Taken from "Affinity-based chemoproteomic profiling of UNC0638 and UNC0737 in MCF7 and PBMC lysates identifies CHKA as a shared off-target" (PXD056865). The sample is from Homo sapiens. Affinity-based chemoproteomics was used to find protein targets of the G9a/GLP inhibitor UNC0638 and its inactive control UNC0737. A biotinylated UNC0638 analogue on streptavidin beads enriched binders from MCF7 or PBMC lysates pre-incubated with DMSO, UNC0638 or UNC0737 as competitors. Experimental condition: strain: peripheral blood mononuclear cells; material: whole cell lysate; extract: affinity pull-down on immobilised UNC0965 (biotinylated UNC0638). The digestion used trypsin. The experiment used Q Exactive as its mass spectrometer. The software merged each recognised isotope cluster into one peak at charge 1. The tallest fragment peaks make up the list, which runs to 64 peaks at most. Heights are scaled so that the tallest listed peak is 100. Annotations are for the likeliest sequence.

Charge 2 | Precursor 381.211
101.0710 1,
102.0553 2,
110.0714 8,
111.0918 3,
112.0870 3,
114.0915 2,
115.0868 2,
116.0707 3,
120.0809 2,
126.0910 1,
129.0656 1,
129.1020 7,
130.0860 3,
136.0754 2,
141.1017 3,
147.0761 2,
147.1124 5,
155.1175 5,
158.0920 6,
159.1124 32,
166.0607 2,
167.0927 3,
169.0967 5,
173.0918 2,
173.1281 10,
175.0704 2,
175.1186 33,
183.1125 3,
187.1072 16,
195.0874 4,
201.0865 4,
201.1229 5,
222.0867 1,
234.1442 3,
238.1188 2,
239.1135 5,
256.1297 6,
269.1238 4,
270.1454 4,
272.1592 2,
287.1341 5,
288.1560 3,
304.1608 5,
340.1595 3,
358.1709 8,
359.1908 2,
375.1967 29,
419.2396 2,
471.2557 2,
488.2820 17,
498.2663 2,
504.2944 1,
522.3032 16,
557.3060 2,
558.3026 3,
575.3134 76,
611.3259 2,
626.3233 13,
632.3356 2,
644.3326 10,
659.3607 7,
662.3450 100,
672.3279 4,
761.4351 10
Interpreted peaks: {"y1+ +R": 175.1186, "y2+ +E": 304.1608, "y3+ +A": 375.1967, "y4+ +L": 488.2820, "y5+ +S": 575.3134, "y6+ +S": 662.3450, "b2+ +VS": 187.1072, "y1-NH3+": 158.0920, "y2-NH3+": 287.1341, "y3-NH3+": 358.1709, "y4-NH3+": 471.2557, "y5-H2O+": 557.3060, "y6-H2O+": 644.3326, "b2-H2O+": 169.0967, "b3-H2O+": 256.1297, "a2+": 159.1124, "internal SS-CO": 147.0761, "internal AE-CO": 173.0918, "internal SL-CO": 173.1281, "internal SS": 175.0704, "internal SL-H2O": 183.1125, "internal AE": 201.0865, "internal SL": 201.1229, "internal SSL-H2O": 270.1454, "internal SLA": 272.1592, "internal SSL": 288.1560, "internal SSLA": 359.1908, "immonium E": 102.0553, "immonium R-NH3": 112.0870}
Best candidate: VSSLAER
Chance of being right: 99%
Modifications: none | Elemental formula: C31H56N10O12 | Bonds covered: 6 of 6 | Observed mass: 760.407 Da | Order taken from the database: none